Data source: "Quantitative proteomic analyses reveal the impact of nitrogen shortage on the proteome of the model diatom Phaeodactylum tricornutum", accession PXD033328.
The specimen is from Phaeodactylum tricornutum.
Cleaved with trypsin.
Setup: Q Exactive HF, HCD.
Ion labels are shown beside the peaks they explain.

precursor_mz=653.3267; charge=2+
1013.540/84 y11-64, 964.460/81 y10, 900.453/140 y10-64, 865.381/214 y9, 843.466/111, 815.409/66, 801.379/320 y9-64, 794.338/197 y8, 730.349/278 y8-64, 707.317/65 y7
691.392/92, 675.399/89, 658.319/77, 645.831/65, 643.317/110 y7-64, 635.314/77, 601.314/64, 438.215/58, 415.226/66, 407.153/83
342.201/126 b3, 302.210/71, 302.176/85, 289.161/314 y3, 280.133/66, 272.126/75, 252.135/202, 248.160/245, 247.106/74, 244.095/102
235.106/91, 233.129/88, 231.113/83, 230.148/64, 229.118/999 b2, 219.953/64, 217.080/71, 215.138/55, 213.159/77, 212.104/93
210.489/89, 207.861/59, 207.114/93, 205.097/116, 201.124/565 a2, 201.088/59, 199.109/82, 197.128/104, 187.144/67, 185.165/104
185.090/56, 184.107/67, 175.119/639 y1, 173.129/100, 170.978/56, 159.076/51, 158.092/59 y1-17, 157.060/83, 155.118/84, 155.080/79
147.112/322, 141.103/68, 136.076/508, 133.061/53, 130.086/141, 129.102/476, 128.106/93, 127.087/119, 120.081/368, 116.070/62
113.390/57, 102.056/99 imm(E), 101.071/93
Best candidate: VEIVASGVM(ox)DGGR 99%
Molecular formula: C53H92N16O20S
Monoisotopic mass: 1304.6395 Da
Precursor mass error: -0.5 ppm
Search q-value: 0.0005
Protein match: Strictosidine synthase conserved region domain-containing protein (PHATRDRAFT_44479, B7FU94)
Taxon: Phaeodactylum tricornutum
Precursor neutral mass: 1304.639 Da
Stretches of unproven order: V1-E2, G7-D10